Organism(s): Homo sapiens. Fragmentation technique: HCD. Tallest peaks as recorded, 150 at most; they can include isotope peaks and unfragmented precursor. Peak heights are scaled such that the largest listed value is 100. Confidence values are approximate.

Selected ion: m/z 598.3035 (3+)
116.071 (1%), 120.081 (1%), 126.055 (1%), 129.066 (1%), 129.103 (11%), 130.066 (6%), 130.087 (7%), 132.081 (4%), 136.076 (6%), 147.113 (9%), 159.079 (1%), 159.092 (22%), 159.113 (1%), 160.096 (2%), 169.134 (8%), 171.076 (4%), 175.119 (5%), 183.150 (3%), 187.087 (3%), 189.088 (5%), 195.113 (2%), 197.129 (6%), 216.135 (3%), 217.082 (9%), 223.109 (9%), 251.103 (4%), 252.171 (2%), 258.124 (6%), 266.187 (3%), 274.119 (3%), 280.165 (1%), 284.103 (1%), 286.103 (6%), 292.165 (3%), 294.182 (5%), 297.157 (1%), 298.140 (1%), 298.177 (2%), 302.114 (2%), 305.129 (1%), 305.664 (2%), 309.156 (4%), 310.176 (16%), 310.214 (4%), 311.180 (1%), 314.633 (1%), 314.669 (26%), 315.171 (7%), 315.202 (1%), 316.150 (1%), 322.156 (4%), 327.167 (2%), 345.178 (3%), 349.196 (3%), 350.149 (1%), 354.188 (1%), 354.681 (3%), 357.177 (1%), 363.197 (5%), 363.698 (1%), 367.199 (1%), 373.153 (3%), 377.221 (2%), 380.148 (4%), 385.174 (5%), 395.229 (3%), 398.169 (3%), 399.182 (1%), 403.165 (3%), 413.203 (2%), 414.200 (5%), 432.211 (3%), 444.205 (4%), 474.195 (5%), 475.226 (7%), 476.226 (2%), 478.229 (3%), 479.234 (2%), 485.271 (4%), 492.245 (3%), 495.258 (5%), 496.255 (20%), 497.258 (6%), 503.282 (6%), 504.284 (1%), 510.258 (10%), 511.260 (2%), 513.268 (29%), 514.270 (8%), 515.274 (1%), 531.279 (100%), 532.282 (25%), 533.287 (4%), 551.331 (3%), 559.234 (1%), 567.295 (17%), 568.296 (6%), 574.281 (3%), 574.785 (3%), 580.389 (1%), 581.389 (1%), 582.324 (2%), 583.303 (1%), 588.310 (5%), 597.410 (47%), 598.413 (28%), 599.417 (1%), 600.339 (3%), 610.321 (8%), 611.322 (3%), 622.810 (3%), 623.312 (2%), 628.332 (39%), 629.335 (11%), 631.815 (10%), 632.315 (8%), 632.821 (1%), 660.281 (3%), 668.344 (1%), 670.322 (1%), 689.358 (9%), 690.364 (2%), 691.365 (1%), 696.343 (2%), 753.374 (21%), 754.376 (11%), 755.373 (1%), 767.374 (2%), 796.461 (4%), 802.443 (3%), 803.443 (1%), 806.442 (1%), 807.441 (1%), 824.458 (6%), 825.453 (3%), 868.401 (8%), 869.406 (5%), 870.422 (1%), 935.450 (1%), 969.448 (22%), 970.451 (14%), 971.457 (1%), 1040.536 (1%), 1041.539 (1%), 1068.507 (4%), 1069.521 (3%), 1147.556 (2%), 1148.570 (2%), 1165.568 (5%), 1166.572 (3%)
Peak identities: 147.113 y1 +K; 310.176 y2 +Y; 496.255 y3 +W; 567.295 y4 +A; 753.374 y5 +W; 868.401 y6 +D; 969.448 y7 +T; 1165.568 y9 +PV; 631.815 y10++ +P; 216.135 b2 +KS; 345.178 b3 +E; 432.211 b4 +S; 531.279 b5 +V; 628.332 b6 +P; 314.669 b6++; 363.197 b7++ +P; 824.458 b8 +V; 1040.536 b10 +TD; 129.103 y1-H2O; 130.087 y1-NH3; 292.165 y2-H2O; 1147.556 y9-H2O; 574.281 y9-H2O++; 622.810 y10-H2O++; 327.167 b3-H2O; 414.200 b4-H2O; 513.268 b5-H2O; 610.321 b6-H2O; 305.664 b6-H2O++; 354.188 b7-H2O++; 354.681 b7-NH3++; 806.442 b8-H2O; 503.282 a5; 600.339 a6; 796.461 a8; 169.134 internal-VP-CO; 189.088 internal-SE-CO; 195.113 internal-PP; 197.129 internal-VP; 217.082 internal-SE; 258.124 internal-WA; 274.119 internal-DW-CO; 280.165 internal-PVT-H2O; 294.182 internal-VPP; 298.140 internal-ESV-H2O; 298.177 internal-PVT; 302.114 internal-DW; 316.150 internal-ESV; 322.156 internal-WY-CO; 350.149 internal-WY; 373.153 internal-DWA; 395.229 internal-PPVT; 403.165 internal-TDW; 413.203 internal-ESVP; 444.205 internal-WAW; 510.258 internal-PPVTD; 559.234 internal-DWAW; 670.322 internal-PVTDWA; 136.076 Y immonium; 159.092 W immonium; 160.096 W immonium 13C; 311.180 y2 13C; 315.171 b6++ 13C; 363.698 b7++ 13C; 497.258 y3 13C; 504.284 a5 13C; 511.260 internal-PPVTD 13C; 514.270 b5-H2O 13C; 515.274 b5-H2O 13C2; 532.282 b5 13C; 533.287 b5 13C2; 568.296 y4 13C; 574.785 y9-H2O++ 13C; 611.322 b6-H2O 13C; 623.312 y10-H2O++ 13C; 629.335 b6 13C; 632.315 y10++ 13C; 632.821 y10++ 13C2; 754.376 y5 13C; 755.373 y5 13C2; 807.441 b8-H2O 13C; 869.406 y6 13C; 970.451 y7 13C; 971.457 y7 13C2; 1041.539 b10 13C; 1166.572 y9 13C
Match: KSESVPPVTDWAWYK
Match confidence: 99%
Mods: none; Theoretical neutral mass: 1791.8832 Da; Precursor error: +3.1 ppm; Matched intensity: 72%; From protein: Basigin (BSG, P35613); Protein positions: 243-257; Taxon: Homo sapiens